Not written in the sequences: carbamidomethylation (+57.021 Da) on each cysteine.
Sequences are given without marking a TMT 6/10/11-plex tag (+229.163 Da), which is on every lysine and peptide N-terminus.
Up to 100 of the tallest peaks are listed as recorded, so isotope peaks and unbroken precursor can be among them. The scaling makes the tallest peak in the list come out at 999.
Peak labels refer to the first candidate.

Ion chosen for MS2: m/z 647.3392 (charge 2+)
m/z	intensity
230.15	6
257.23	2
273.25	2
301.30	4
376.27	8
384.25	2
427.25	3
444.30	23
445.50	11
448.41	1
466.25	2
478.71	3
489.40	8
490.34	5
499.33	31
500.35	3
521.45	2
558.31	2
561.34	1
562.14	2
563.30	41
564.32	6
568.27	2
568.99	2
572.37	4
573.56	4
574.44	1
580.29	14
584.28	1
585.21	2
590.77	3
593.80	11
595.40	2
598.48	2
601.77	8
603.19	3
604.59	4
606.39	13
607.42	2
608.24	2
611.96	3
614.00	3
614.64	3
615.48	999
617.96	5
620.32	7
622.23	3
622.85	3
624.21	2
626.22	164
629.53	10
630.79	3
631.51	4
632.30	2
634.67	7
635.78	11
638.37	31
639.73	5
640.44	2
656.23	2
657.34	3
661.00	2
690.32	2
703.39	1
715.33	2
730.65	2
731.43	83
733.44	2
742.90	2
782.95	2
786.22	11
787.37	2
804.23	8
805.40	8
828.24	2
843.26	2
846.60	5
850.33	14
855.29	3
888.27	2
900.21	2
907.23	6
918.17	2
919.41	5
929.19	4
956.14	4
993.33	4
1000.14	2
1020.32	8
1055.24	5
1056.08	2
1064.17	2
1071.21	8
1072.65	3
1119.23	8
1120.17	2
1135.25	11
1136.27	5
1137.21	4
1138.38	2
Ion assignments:
444.30	y4
731.43	y7 +GTE
563.30	b3 +AM(+15.99)D
638.37	precursor-18(2+)
564.32	b3 iso1
Top hit: AM(+15.99)DGTEGLVR (confidence 50%); or another sequence or form (confidence 50%)
Neutral mass: 1292.664 Da

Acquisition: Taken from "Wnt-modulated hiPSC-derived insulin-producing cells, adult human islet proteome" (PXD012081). Material from Homo sapiens was analysed. The sample: run type: fraction series; material: hiPSC-derived pancreatic endocrine cells and adult pancreatic islets (mixed in TMT pool); extract: basic pH reversed-phase peptide fraction. Digested with trypsin. Acquisition: CID on Orbitrap Fusion. Fragment m/z values are accurate only to about 0.5.